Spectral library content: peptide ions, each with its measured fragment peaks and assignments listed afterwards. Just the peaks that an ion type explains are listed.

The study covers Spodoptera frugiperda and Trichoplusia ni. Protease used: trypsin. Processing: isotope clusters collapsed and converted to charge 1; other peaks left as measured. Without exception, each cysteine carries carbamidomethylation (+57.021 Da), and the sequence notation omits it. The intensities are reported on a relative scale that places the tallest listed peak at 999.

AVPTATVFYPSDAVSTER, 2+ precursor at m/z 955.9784
143.118	128	a2
171.113	190	b2
175.119	194	y1
181.097	264	internal PT-H2O
199.108	257	internal PT
252.134	453	internal PTA-H2O
270.146	325	internal PTA
348.192	37	internal TVF
371.194	291	internal PTAT
492.241	89	y4
523.288	121	b6-H2O
541.298	79	b6
617.329	76	internal PTATVF
622.359	46	b7-H2O
662.347	424	y6
864.405	48	y8
944.437	47	y9-NH3
961.458	999	y9
1124.522	523	y10
1271.590	861	y11
1370.659	218	y12
1471.706	208	y13
1542.744	83	y14
1740.844	41	y16
Assignment confidence: almost certain

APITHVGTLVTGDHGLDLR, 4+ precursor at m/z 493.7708
110.072	364	imm H
141.102	158	a2
169.097	79	b2
173.129	52	internal VT-CO
175.119	119	y1
187.144	98	internal IT-CO
201.123	61	internal VT
209.140	73	internal HV-CO
215.139	58	internal IT
237.135	66	internal HV
239.114	155	internal TH
288.203	999	y2
338.182	58	internal THV
423.199	73	internal DHGL
449.250	123	internal PITH
548.319	54	internal PITHV
573.336	216	y5
605.340	65	internal PITHVG
710.394	296	y6
825.422	53	y7
882.441	184	y8
965.478	62	y9-H2O
983.489	409	y9
1082.558	184	y10
1353.711	73	y13
1452.779	52	y14
1589.837	61	y15
Assignment confidence: almost certain

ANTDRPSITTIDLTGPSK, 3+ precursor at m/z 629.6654
129.102	303	y1-H2O
130.087	221	y1-NH3
147.113	293	y1
169.061	255	b2-NH3
185.092	551	internal PS
186.087	373	b2
331.198	629	y3
388.220	999	y4
489.268	643	y5
602.352	448	y6
717.378	971	y7
724.332	230	b7-H2O
827.437	479	a8
830.462	382	y8
855.432	309	b8
931.509	280	y9
1039.514	316	b10-H2O
1701.902	221	y16
Assignment confidence: almost certain

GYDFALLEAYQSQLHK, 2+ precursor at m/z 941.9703
110.071	462	imm H
120.081	620	imm F
129.102	271	y1-H2O
136.075	515	imm Y
147.113	250	y1
188.102	229	internal QS-CO
193.097	472	a2
216.098	186	internal QS
219.112	379	internal FA
221.092	426	b2
235.107	201	internal AY
251.150	193	internal LH
263.102	274	internal DF
266.161	339	y2-H2O
284.171	539	y2
334.139	462	internal DFA
336.118	999	b3
397.255	254	y3
526.230	229	a5
554.222	308	b5
612.347	414	y5
903.467	458	y7
974.501	769	y8
1085.537	246	y9-H2O
1103.546	763	y9
1216.630	754	y10
1329.715	425	y11
Assignment confidence: almost certain

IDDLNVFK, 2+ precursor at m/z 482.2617
120.081	999	imm F
129.102	630	y1-H2O
130.087	299	y1-NH3
147.113	562	y1
201.124	440	a2
214.119	153	internal NV
228.134	273	internal LN
229.118	382	b2
294.182	610	y2
343.163	284	internal DLN
344.144	290	b3
393.251	225	y3
442.228	145	internal DLNV
458.191	292	internal DDLN
507.294	194	y4
620.377	275	y5
735.406	424	y6
850.430	812	y7
Assignment confidence: almost certain